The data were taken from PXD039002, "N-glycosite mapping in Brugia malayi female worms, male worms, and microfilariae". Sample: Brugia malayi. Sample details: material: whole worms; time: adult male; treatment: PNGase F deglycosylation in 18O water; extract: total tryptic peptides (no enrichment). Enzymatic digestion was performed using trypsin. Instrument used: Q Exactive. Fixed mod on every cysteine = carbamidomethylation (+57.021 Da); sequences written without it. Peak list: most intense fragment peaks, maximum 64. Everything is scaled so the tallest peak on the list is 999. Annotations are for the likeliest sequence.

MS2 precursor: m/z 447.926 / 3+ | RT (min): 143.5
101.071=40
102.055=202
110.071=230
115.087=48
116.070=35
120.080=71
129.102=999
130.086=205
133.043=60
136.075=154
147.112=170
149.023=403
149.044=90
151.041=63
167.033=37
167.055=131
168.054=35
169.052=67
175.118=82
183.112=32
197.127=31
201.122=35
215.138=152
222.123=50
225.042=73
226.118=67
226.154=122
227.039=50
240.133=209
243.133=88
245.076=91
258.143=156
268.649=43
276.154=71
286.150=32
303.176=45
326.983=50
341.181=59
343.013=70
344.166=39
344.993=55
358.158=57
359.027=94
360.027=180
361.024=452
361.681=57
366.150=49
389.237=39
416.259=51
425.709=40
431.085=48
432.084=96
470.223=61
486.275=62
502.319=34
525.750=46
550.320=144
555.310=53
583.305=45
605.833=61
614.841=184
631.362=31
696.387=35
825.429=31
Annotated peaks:
147.112	y1 +K
276.154	y2 +E
389.237	y3 +I
502.319	y4 +I
631.362	y5 +E
486.275	y8²⁺ +PKD
550.320	y9²⁺ +K
614.841	y10²⁺ +E
243.133	b2 +IE
129.102	y1-H2O
130.086	y1-NH3
258.143	y2-H2O
605.833	y10-H2O²⁺
215.138	a2
341.181	PKD internal
358.158	DEI internal
470.223	PKDE internal
583.305	PKDEI internal
696.387	PKDEII internal
102.055	immonium E
Ranking:
1. IEKPKDEIIEK (0.99)
Modifications: none | Molecular formula: C60H104N14O20 | Calculated monoisotopic mass: 1340.7551 Da | Explained intensity: 43% | Bonds covered: 8 of 10 | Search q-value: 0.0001